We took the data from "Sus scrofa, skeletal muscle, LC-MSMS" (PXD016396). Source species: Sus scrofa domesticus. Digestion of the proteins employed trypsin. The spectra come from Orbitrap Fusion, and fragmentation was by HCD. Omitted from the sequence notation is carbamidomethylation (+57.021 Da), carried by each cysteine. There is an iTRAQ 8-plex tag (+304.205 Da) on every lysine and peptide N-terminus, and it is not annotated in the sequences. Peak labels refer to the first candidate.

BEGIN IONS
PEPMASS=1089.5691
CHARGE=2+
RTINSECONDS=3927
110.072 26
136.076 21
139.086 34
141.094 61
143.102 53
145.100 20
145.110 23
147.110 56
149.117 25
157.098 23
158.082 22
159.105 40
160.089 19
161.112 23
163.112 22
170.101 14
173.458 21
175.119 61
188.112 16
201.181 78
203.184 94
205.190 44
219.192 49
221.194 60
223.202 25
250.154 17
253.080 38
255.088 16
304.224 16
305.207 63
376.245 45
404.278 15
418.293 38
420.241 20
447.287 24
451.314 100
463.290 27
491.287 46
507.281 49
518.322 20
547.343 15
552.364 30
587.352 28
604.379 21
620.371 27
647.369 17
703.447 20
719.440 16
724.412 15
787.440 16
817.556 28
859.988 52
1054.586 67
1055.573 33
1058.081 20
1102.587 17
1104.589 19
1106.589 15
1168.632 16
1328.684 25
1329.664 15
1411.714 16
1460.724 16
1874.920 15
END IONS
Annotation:
| m/z | ion |
|---|---|
| 1054.586 | y(10) |
| 175.119 | y(1) |
| 491.287 | b(1) |
| 587.352 | y(5) |
| 463.290 | a(1) |
| 1328.684 | y(12) |
| 604.379 | b(2) |
| 703.447 | b(3) |
| 1168.632 | y(11) |
| 787.440 | y(7) |
Match: WLVM[+15.9949]CNPGLAEVIAER (confident)
Molecular formula: C89[13C]7H156N25[15N]O27S2; Calculated mass: 2177.1280 Da; Mass error: -2.0 ppm; Bonds covered: 9 of 15; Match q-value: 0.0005